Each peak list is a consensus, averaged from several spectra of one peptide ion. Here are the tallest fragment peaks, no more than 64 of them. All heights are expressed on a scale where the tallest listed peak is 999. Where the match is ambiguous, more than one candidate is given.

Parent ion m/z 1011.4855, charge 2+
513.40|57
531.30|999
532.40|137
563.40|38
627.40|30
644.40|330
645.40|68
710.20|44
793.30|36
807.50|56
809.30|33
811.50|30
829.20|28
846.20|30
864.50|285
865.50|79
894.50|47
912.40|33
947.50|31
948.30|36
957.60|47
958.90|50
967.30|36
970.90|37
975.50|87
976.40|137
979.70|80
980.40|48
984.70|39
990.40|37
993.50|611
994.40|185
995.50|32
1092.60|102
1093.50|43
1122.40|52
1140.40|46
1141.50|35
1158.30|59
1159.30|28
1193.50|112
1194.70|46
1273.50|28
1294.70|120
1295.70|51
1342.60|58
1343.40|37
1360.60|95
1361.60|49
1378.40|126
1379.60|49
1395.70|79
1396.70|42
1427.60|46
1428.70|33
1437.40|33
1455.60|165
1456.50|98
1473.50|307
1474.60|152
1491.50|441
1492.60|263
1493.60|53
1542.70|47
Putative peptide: FAGGM[+15.9949]FTTTVEGYIPTTGR (firm)
Modified residues: oxidation on M5; Chemical formula: C90H136N22O29S; Intensity explained: 67%; Protein match: Putative proline--tRNA ligase C19C7.06 (prs1, O60155); Position in protein: 407-425; Order taken from the database: F1-M5, P15-R19
Matched peaks:
* 531.30 = y5
* 532.40 = y5+i
* 644.40 = y6
* 645.40 = y6+i
* 710.20 = b7-18
* 807.50 = y7
* 864.50 = y8
* 865.50 = y8+i
* 912.40 = b9-18
* 975.50 = y9-18
* 976.40 = y9-17
* 993.50 = y9
* 994.40 = y9+i
* 1092.60 = y10
* 1093.50 = y10+i
* 1193.50 = y11
* 1194.70 = y11+i
* 1294.70 = y12
* 1295.70 = y12+i
* 1360.60 = b13-18
* 1361.60 = b13-18+i
* 1395.70 = y13
* 1396.70 = y13+i
* 1491.50 = b14
* 1492.60 = b14+i
* 1542.70 = y14

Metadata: The biological material was derived from Schizosaccharomyces pombe. Fragmentation: CID. Low-resolution MS/MS; allow 0.5 m/z on fragment masses.